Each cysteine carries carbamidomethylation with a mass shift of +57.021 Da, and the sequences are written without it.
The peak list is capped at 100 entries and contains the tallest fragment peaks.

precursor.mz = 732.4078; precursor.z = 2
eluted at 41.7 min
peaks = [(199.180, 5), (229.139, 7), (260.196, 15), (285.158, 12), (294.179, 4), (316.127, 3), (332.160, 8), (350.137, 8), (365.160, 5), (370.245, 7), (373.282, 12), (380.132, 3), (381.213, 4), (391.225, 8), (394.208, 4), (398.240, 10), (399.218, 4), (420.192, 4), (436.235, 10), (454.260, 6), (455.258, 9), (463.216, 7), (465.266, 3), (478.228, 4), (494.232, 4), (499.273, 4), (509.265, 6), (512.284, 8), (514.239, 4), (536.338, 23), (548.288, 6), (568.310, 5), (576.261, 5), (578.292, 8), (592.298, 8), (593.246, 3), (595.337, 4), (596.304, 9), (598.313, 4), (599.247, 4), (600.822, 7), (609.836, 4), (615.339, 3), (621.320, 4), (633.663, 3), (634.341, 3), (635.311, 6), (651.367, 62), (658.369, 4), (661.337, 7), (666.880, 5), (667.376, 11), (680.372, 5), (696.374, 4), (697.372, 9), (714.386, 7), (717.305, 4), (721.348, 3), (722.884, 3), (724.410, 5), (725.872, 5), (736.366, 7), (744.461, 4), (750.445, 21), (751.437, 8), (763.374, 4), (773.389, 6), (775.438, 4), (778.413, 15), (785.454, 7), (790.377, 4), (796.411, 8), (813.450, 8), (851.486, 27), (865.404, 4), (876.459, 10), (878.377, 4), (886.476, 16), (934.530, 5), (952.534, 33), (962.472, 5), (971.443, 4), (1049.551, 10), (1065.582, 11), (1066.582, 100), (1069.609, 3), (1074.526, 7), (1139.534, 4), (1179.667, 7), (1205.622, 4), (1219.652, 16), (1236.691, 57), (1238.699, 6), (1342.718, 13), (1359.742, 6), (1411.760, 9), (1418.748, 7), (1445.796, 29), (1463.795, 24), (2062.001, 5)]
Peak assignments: 260.196 [y2], 373.282 [y3], 536.338 [y4], 651.367 [y5], 750.445 [y6], 851.486 [y7], 952.534 [y8], 1066.582 [y9], 1179.667 [y10], 1236.691 [y11], 285.158 [b3], 398.240 [b4], 512.284 [b5], 714.386 [b7], 813.450 [b8], 634.341 [y5-NH3], 934.530 [y8-H2O], 1049.551 [y9-NH3], 1219.652 [y11-NH3], 609.836 [y11-H2O^2], 666.880 [y12-NH3^2], 381.213 [b4-NH3], 596.304 [b6-NH3], 696.374 [b7-H2O], 796.411 [b8-NH3], 1074.526 [b10-NH3], 370.245 [a4], 785.454 [a8]
What it could be:
#1 NLGLNTTVN[Deamidated]YILK | 99%
Modifications: deamidation on N9 | Elemental formula: C66H110N16O21 | Calculated monoisotopic mass: 1462.8031 Da | Precursor mass error: -1.4 ppm | Matched intensity: 52% | Source protein: Transporter (SAMN05444388_102590, A0A1M5JLB0) | Residues: 202-214 | Neutral mass: 1462.801 Da

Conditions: Material from Flavobacterium johnsoniae was analysed. enzyme=trypsin. Measurements were performed with timsTOF Pro as the instrument.